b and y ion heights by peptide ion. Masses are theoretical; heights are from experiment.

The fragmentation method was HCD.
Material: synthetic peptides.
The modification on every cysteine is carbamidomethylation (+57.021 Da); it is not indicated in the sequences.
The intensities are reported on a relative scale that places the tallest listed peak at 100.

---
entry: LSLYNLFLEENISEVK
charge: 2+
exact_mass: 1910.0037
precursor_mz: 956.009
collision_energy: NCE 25
mz_values: [1207.620, 947.468, 1060.552, 1434.747, 1320.705, 818.425, 462.256, 704.398, 591.314, 851.466, 246.181, 1597.811, 147.113, 314.207, 689.383, 201.123, 799.409, 477.271, 375.224, 1449.762, 1336.678, 964.550, 575.340]
intensity_values: [100, 65, 65, 30, 25, 22, 19, 18, 16, 12, 10, 10, 9, 9, 9, 8, 6, 6, 6, 5, 5, 4, 4]
ion: ["y10", "y8", "y9", "y12", "y11", "y7", "y4", "b6", "b5", "b7", "y2", "y13", "y1", "b3", "y6", "b2", "y13²⁺", "b4", "y3", "b12", "b11", "b8", "y5"]

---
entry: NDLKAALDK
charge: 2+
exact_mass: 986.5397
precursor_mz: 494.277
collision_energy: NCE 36
mz_values: [517.298, 230.077, 262.140, 645.393, 147.113, 446.261, 375.224, 343.161, 758.477, 379.742, 437.256, 613.330, 323.200, 542.293, 873.504, 841.441, 726.414]
intensity_values: [100, 82, 60, 57, 50, 32, 29, 26, 25, 13, 13, 12, 11, 10, 9, 3, 1]
ion: ["y5", "b2", "y2", "y6", "y1", "y4", "y3", "b3", "y7", "y7²⁺", "y8²⁺", "b6", "y6²⁺", "b5", "y8", "b8", "b7"]

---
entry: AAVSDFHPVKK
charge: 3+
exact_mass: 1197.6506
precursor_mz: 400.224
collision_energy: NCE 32
mz_values: [471.329, 479.261, 143.081, 957.515, 147.113, 275.208, 378.232, 608.388, 755.456, 870.483, 528.795, 435.745, 374.276, 304.698, 242.150, 564.314, 236.168]
intensity_values: [100, 56, 46, 37, 32, 31, 16, 15, 15, 15, 12, 9, 7, 7, 3, 2, 2]
ion: ["y4", "y8²⁺", "b2", "y8", "y1", "y2", "y6²⁺", "y5", "y6", "y7", "y9²⁺", "y7²⁺", "y3", "y5²⁺", "b3", "y10²⁺", "y4²⁺"]

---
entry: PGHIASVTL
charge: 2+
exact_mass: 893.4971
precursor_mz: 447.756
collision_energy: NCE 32
mz_values: [132.102, 233.150, 563.294, 292.140, 476.262, 405.224, 662.362, 382.208, 282.150, 763.410, 238.634]
intensity_values: [100, 88, 56, 48, 43, 34, 28, 16, 14, 14, 11]
ion: ["y1", "y2", "b6", "b3", "b5", "b4", "b7", "b8²⁺", "b6²⁺", "b8", "b5²⁺"]

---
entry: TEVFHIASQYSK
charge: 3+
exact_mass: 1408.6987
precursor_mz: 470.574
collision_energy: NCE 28
mz_values: [590.311, 467.243, 654.833, 231.098, 540.777, 683.336, 796.420, 147.113, 612.299, 933.479, 234.145, 614.293]
intensity_values: [100, 70, 54, 44, 39, 39, 29, 22, 18, 10, 9, 8]
ion: ["y10²⁺", "y8²⁺", "y11²⁺", "b2", "y9²⁺", "y6", "y7", "y1", "y5", "y8", "y2", "b5"]

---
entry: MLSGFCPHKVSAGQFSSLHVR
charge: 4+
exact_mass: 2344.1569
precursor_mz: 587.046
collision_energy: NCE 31
mz_values: [701.018, 698.394, 825.447, 845.463, 245.132, 611.362, 738.713, 411.246, 672.007, 175.119, 423.235, 1030.543, 708.391, 524.330, 776.921, 274.187, 349.701, 905.462, 332.164, 594.810, 653.000, 603.977, 644.344, 1188.612, 536.254, 515.775, 691.333, 550.634, 973.521, 487.264, 1101.580, 518.283, 724.356, 1007.507, 206.127, 579.283, 262.669, 306.185]
intensity_values: [100, 57, 37, 37, 29, 25, 19, 18, 15, 14, 13, 12, 11, 10, 9, 9, 8, 7, 7, 6, 6, 6, 6, 6, 6, 6, 5, 5, 5, 5, 4, 4, 4, 4, 3, 3, 3, 2]
ion: ["y19³⁺", "y6", "y15²⁺", "y7", "b2", "y5", "y20³⁺", "y3", "y18³⁺", "y1", "y7²⁺", "y9", "y13²⁺", "y4", "y14²⁺", "y2", "y6²⁺", "y16²⁺", "b3", "y11²⁺", "y17³⁺", "y16³⁺", "y12²⁺", "y11", "b5", "y9²⁺", "b19³⁺", "y15³⁺", "y8", "y8²⁺", "y10", "y14³⁺", "b20³⁺", "y18²⁺", "y3²⁺", "b10²⁺", "y4²⁺", "y5²⁺"]

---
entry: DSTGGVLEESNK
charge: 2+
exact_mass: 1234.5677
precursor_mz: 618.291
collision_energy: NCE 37
mz_values: [719.357, 606.273, 932.468, 348.188, 477.230, 875.447, 261.156, 203.066, 818.425, 147.113, 1033.516, 418.157, 517.225, 361.135]
intensity_values: [100, 58, 56, 52, 47, 35, 30, 22, 22, 15, 12, 10, 3, 1]
ion: ["y6", "y5", "y9", "y3", "y4", "y8", "y2", "b2", "y7", "y1", "y10", "b5", "b6", "b4"]

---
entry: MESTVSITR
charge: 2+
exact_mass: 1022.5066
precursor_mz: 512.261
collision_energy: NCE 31
mz_values: [763.431, 261.090, 476.283, 892.473, 575.351, 676.399, 348.122, 389.251, 175.119, 276.167, 449.170]
intensity_values: [100, 32, 30, 28, 18, 18, 5, 4, 4, 3, 1]
ion: ["y7", "b2", "y4", "y8", "y5", "y6", "b3", "y3", "y1", "y2", "b4"]

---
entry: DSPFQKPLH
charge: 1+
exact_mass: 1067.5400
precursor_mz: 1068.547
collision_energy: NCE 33
mz_values: [156.077, 366.214, 494.309, 447.187, 575.246, 953.520, 866.488, 913.478, 800.394, 269.161, 300.119]
intensity_values: [100, 96, 43, 33, 32, 22, 21, 17, 15, 15, 12]
ion: ["y1", "y3", "y4", "b4", "b5", "y8", "y7", "b8", "b7", "y2", "b3"]

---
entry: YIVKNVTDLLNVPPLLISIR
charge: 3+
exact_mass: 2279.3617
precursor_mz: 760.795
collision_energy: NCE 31
mz_values: [908.593, 454.800, 811.540, 1046.588, 933.504, 523.798, 1121.704, 686.895, 277.155, 1273.715, 406.274, 580.340, 637.361, 1372.783, 467.256, 1007.661, 1159.672, 717.429, 601.403, 488.319, 714.487, 375.235, 818.477, 376.223, 175.119, 504.318, 504.334, 618.361, 288.203]
intensity_values: [100, 74, 18, 16, 13, 11, 9, 8, 7, 6, 6, 6, 5, 5, 5, 5, 5, 4, 3, 2, 2, 2, 2, 2, 1, 1, 1, 1, 1]
ion: ["y8", "y8²⁺", "y7", "b9", "b8", "b9²⁺", "y10", "b12²⁺", "b2", "b11", "y7²⁺", "b10²⁺", "b11²⁺", "b12", "b8²⁺", "y9", "b10", "b6", "y5", "y4", "y6", "y3", "b7", "b3", "y1", "b4", "y9²⁺", "b5", "y2"]

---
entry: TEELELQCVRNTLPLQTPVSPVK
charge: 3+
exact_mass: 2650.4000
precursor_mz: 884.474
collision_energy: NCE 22
mz_values: [1065.630, 533.319, 737.354, 793.896, 231.098, 969.035, 360.140, 715.351, 626.387, 1586.784, 1090.099, 1146.641, 855.493, 1211.162, 1025.578, 727.435, 905.006, 1013.517, 473.224, 602.267, 843.409, 775.457, 842.422, 686.830, 1178.714, 147.113, 589.861, 968.578, 1473.700, 343.234, 629.808, 824.991]
intensity_values: [100, 54, 54, 16, 15, 14, 14, 13, 13, 12, 11, 11, 11, 10, 10, 8, 8, 7, 7, 7, 6, 6, 6, 4, 4, 4, 4, 4, 3, 3, 3, 3]
ion: ["y10", "y10²⁺", "b12²⁺", "b13²⁺", "b2", "y17²⁺", "b3", "b6", "y6", "b13", "y19²⁺", "y20²⁺", "y8", "y21²⁺", "y18²⁺", "y7", "y16²⁺", "b17²⁺", "b4", "b5", "b7", "y14²⁺", "b14²⁺", "b11²⁺", "y11", "y1", "y11²⁺", "y9", "b12", "y3", "b10²⁺", "y15²⁺"]

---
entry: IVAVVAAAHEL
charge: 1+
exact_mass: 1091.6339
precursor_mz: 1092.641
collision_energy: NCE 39
mz_values: [284.197, 213.160, 383.265, 398.203, 482.334, 553.371, 469.241, 611.315]
intensity_values: [100, 63, 28, 27, 11, 9, 6, 6]
ion: ["b3", "b2", "b4", "y3", "b5", "b6", "y4", "y6"]

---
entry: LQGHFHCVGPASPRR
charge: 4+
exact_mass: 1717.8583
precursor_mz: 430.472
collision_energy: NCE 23
mz_values: [493.246, 535.932, 500.261, 642.325, 242.150, 370.712, 568.791, 474.239, 420.246, 428.552, 379.530, 440.698, 360.682, 402.194, 333.843, 490.232, 720.358, 175.119, 436.230, 428.273, 299.171, 583.299, 515.305, 710.854, 518.743]
intensity_values: [100, 25, 15, 11, 10, 10, 8, 7, 7, 6, 3, 3, 3, 2, 2, 2, 1, 1, 1, 1, 1, 1, 1, 1, 1]
ion: ["y13³⁺", "y14³⁺", "y9²⁺", "y11²⁺", "b2", "y7²⁺", "y10²⁺", "y12³⁺", "y8²⁺", "y11³⁺", "y10³⁺", "b7²⁺", "b6²⁺", "b11³⁺", "y9³⁺", "b8²⁺", "b6", "y1", "b4", "y3", "b3", "b5", "y4", "y12²⁺", "b9²⁺"]

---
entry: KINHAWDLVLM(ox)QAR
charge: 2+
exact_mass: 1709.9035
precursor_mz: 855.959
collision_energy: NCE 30
mz_values: [634.334, 1147.593, 564.325, 493.288, 1218.630, 735.370, 175.119, 961.514, 865.432, 846.487, 678.348, 733.403, 750.405, 791.912, 1355.689, 521.250, 356.229, 1190.668, 374.215, 978.516, 246.156, 1469.732, 1536.799, 242.186]
intensity_values: [100, 97, 84, 68, 68, 61, 54, 47, 45, 36, 25, 24, 23, 20, 19, 18, 17, 14, 11, 11, 8, 7, 6, 5]
ion: ["y5", "y9", "b5", "b4", "y10", "y12²⁺", "y1", "y8", "b7", "y7", "y11²⁺", "y6", "b6", "y13²⁺", "y11", "y4", "b3", "b10", "y3", "b8", "y2", "y12", "b13", "b2"]